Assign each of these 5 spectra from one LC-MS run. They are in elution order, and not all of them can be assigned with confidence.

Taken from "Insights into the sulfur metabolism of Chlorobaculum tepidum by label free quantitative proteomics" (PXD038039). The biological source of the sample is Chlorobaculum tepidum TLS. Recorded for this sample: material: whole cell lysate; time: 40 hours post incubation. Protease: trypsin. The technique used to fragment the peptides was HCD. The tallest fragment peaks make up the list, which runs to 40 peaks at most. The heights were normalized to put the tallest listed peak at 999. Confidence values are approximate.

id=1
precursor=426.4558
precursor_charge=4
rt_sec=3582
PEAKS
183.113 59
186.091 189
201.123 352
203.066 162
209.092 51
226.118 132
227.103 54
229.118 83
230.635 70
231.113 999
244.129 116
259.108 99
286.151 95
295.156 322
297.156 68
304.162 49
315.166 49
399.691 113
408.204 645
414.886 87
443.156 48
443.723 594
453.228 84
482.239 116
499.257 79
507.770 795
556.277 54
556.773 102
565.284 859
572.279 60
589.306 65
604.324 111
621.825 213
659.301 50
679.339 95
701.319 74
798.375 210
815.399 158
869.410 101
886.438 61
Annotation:
y_2 +ER	304.16
y_3++ +R	230.64
y_4 +E	589.31
y_4++	295.16
y_6 +PE	815.40
y_6++	408.20
y_7 +A	886.44
y_7++	443.72
y_8++ +K	507.77
y_9++ +D	565.28
y_10++ +I	621.83
y_10+++	414.89
y_11++ +D	679.34
y_11+++	453.23
y_12+++ +S	482.24
b_2 +[Glu->pyro-Glu]-EF	259.11
y_2-H2O	286.15
y_4-NH3	572.28
y_5-NH3	701.32
y_6-NH3	798.38
y_6-NH3++	399.69
y_7-NH3	869.41
y_8-NH3++	499.26
y_9-H2O++	556.28
y_9-NH3++	556.77
b_4-H2O	443.16
a_2	231.11
int. DI-CO	201.12
int. SD	203.07
int. PE-H2O	209.09
int. PE	227.10
int. DI	229.12
int. DK	244.13
int. DKA	315.17
Top hit: [Glu->pyro-Glu]-EFSDIDKAPEERER - fair

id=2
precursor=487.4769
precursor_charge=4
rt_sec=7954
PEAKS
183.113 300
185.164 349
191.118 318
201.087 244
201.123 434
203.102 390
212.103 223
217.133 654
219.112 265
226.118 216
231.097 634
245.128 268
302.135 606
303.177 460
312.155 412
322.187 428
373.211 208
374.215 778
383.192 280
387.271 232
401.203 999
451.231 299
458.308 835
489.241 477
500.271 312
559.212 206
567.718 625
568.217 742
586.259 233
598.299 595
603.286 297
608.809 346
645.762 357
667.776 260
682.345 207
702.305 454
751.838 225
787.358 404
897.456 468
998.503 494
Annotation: no ion series assigned
Top hit: unknown

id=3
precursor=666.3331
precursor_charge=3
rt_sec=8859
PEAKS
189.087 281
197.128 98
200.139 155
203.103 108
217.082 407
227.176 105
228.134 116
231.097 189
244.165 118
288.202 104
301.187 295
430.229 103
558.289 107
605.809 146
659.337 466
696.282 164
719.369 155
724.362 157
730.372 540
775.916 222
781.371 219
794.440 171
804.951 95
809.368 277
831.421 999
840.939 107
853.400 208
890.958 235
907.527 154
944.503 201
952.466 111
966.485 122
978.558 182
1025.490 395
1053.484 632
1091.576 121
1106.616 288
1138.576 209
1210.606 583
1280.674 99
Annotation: no ion series assigned
Top hit: unassigned

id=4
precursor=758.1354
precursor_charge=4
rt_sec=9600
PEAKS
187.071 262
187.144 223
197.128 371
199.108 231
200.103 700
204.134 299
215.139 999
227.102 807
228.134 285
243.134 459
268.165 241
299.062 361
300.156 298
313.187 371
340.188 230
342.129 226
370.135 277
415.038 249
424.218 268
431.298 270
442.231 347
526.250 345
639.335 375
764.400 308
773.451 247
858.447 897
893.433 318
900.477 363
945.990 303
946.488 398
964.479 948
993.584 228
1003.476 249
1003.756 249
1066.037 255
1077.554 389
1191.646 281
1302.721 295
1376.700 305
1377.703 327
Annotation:
y_2 +GK	204.13
y_4 +KV	431.30
y_7 +AM[Oxidation]D	764.40
y_8 +E	893.43
y_9 +A	964.48
y_10 +I	1077.55
y_13 +GEL	1376.70
y_16++ +PEI	858.45
b_2 +EI	243.13
b_4 +AQ	442.23
y_9-CH4SO	900.48
b_4-H2O	424.22
a_2	215.14
int. EIG	300.16
int. IAQ	313.19
int. PEI	340.19
int. DPE	342.13
int. PEIGE	526.25
int. PEIGEL	639.34
y_13 13C	1377.70
Top hit: EIAQVGTISANNDPEIGELIAEAM[Oxidation]DKVGK as its M+1 isotope - good
Molecular formula: C128H214N34O48S
Monoisotopic mass: 3027.5070 Da
Cleavages seen: 10 of 28
Order not shown by the fragments: E1-I2, A3-Q4, V5-D13, P14-I16, G17-L19, A23-D25, K26-V27, G28-K29

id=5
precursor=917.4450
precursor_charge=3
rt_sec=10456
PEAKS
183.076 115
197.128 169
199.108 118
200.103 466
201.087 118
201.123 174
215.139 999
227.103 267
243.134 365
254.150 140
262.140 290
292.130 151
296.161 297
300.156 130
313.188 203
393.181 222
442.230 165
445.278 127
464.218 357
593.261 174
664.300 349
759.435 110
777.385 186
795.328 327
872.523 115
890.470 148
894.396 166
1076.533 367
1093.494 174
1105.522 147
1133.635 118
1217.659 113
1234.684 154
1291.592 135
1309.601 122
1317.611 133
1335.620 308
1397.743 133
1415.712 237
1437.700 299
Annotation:
y_2 +DK	262.14
y_3 +M	393.18
y_4 +A	464.22
y_5 +E	593.26
y_6 +A	664.30
y_7 +I	777.39
y_8 +L	890.47
y_10 +GE	1076.53
y_13 +PE[Cation:Na]I	1437.70
y_21++	1105.52
b_2 +EI	243.13
b_4 +AQ	442.23
b_3-H2O	296.16
a_2	215.14
int. AE-H2O	183.08
int. AQ	200.10
int. AE	201.09
int. IS	201.12
int. IGE	300.16
int. IAQ	313.19
Top hit: EIAQVGTISANNDPEIGELIAEAMDK and a sodium ion in place of a proton (+21.982 Da), position not fixed by the fragments - tentative